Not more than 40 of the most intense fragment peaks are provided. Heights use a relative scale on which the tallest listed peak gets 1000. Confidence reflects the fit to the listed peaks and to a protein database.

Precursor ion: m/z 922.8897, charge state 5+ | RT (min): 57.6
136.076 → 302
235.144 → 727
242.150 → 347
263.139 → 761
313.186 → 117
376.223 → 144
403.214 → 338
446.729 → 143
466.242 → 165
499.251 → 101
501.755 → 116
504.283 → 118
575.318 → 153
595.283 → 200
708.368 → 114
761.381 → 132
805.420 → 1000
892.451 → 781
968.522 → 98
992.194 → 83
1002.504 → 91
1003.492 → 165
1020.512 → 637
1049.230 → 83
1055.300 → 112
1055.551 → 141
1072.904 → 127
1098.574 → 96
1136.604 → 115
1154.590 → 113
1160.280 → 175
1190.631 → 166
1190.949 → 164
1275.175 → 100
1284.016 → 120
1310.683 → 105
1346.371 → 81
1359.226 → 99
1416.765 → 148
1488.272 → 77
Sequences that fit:
1) YVLQAADPAISQAWIKHVAQILESQRDFLNALQSPIEYQR: fairly confident
Chemical formula: C209H325N57O61; Theoretical neutral mass: 4609.4081 Da; Share of listed intensity explained: 77%; Protein match: Rho guanine nucleotide exchange factor 25 (ARHGEF25, Q86VW2); Position in protein: 444-483; Protein's organism: Homo sapiens; Observed mass: 4609.412 Da; Residues whose order the peaks leave open: Y1-V2, A6-D7, P8-L32, Y38-R40
Explained peaks: 136.076 = imm(Y); 235.144 = a2; 242.150 = int. LQ; 263.139 = b2; 313.186 = int. LQA; 376.223 = b3; 403.214 = y6^2; 446.729 = y7^2; 466.242 = y3; 501.755 = y8-H2O^2; 504.283 = b4; 575.318 = b5; 595.283 = y4; 708.368 = y5; 761.381 = b7; 805.420 = y6; 892.451 = y7; 1002.504 = y8-H2O; 1003.492 = y8-NH3; 1020.512 = y8; 1284.016 = y33^3; 1310.683 = b13-H2O

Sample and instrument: Species: Homo sapiens. Protein cleavage by trypsin. The experiment used HCD for fragmentation.